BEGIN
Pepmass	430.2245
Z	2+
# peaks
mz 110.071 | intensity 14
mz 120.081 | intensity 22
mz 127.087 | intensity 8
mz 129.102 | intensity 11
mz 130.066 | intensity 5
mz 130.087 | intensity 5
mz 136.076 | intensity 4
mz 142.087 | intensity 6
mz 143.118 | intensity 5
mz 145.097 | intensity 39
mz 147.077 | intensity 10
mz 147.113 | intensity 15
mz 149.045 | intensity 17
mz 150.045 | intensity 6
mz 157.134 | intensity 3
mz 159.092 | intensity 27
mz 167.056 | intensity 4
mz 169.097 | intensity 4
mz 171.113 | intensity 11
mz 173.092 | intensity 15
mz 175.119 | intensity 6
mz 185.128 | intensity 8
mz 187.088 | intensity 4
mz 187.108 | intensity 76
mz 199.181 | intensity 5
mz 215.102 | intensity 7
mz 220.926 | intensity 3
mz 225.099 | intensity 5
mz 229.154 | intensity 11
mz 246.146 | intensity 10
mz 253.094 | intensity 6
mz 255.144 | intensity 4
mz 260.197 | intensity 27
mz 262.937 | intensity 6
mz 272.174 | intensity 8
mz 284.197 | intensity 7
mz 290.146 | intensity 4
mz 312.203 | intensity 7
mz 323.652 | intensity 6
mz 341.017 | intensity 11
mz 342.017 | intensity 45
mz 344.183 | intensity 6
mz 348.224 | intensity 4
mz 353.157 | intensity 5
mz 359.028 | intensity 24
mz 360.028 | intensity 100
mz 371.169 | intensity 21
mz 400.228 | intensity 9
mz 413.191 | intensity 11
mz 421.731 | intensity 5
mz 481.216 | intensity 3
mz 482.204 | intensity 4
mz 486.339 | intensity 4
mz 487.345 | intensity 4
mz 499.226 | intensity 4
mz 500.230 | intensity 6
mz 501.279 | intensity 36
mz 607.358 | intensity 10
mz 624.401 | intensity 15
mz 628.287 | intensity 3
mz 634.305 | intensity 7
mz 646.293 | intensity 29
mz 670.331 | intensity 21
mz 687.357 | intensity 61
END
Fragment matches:
m/z 175.119: y1 +R
m/z 272.174: y2 +P
m/z 400.228: y3 +Q
m/z 501.279: y4 +T
m/z 687.357: y5 +W
m/z 344.183: y5++
m/z 173.092: b2 +TA
m/z 255.144: y2-NH3
m/z 670.331: y5-NH3
m/z 145.097: a2
m/z 159.092: immonium W
Shortlist:
* TAWTQPR: 98%
Modifications: none | Backbone bonds with an ion: 5 of 6 | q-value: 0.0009 | Measured neutral mass: 858.434 Da | Peptide ends: one end was not made by the enzyme

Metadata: The origin of the sample is Homo sapiens. Experimental condition: strain: HEK293T; material: cell lysate immunoprecipitate; genotype: overexpression of tagged ZMYND8, ubiquitin and SPOP. Digestion enzyme: trypsin. Instrument: LTQ Orbitrap Elite. Charge deconvolution was applied to those fragments whose charge was readable.